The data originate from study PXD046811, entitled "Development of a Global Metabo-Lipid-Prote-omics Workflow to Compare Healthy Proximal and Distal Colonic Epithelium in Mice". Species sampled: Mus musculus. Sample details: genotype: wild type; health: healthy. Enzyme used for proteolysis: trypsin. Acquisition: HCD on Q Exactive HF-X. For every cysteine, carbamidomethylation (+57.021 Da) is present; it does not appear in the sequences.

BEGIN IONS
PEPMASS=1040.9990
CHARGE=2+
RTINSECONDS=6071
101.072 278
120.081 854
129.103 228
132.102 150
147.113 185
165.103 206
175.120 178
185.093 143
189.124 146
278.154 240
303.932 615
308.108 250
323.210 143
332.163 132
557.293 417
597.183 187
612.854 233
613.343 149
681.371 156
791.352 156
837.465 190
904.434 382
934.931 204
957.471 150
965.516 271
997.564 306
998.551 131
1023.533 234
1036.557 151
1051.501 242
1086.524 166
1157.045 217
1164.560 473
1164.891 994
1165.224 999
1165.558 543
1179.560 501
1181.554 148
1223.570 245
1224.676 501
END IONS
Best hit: MLSTANMKSSQYIPMHNK [60%]
Peak annotations: 147.11 y1, 332.16 b3, 1051.50 b10, 1179.56 b11, 129.10 y1-H2O, 101.07 immonium Q